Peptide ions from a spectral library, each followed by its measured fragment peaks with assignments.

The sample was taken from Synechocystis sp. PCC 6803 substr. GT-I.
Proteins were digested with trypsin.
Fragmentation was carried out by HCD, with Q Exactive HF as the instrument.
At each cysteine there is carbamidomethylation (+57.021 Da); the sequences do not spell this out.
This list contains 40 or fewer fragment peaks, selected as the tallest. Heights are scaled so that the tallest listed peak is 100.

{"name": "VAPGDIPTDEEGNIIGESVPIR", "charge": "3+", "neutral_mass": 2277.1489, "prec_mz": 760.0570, "peaks": [[171.113, 6, "b2"], [175.119, 8, "y1"], [209.320, 4], [243.109, 4], [270.108, 15, "internal-PGD"], [310.212, 5, "internal-VPI"], [355.197, 10], [368.229, 7, "y3-NH3"], [383.193, 18, "internal-PGDI"], [385.256, 25, "y3"], [422.203, 5, "b5-H2O"], [484.324, 7, "y4"], [499.197, 9], [517.208, 5], [525.303, 5, "a6"], [553.298, 17, "b6"], [571.356, 18, "y5"], [572.220, 5, "internal-PTDEE"], [612.281, 5], [619.780, 8], [689.394, 6], [696.320, 4], [700.399, 12, "y6"], [743.284, 16], [757.420, 100, "y7"], [818.437, 8], [856.368, 10], [870.505, 58, "y8"], [889.473, 21], [966.562, 17, "y9-NH3"], [983.587, 4, "y9"], [1002.560, 7], [1077.595, 4], [1103.605, 7], [1108.448, 4], [1125.469, 16], [1154.653, 5, "y11"], [1238.554, 9], [1295.576, 14, "b13"], [1408.660, 6, "b14"]]}
Reliability: 99%

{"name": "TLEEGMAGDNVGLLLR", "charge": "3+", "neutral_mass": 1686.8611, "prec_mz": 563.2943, "peaks": [[120.081, 10], [143.118, 3], [175.119, 12, "y1"], [186.124, 3], [187.144, 32, "a2"], [212.103, 4], [215.139, 13, "b2"], [226.119, 3], [230.077, 3, "internal-DN"], [233.165, 15], [244.093, 3, "internal-AGD"], [257.125, 4], [261.160, 9], [271.176, 4, "y2-NH3"], [284.197, 3, "internal-GLL"], [287.099, 3, "internal-GDN"], [288.203, 8, "y2"], [309.156, 24], [316.114, 4, "internal-EEG"], [329.146, 3, "internal-DNV"], [344.181, 3, "b3"], [353.146, 5], [358.136, 4, "internal-AGDN"], [401.287, 18, "y3"], [457.204, 4], [514.372, 11, "y4"], [530.245, 4, "b5"], [571.393, 100, "y5"], [589.341, 5], [643.276, 4, "b6-H2O"], [661.287, 5, "b6"], [670.461, 9, "y6"], [717.357, 6], [732.324, 3, "b7"], [784.506, 6, "y7"], [904.371, 4, "b9"], [939.527, 4, "y9-NH3"], [956.553, 6, "y9"], [1018.415, 4, "b10"], [1027.593, 4, "y10"]]}
Reliability: 99%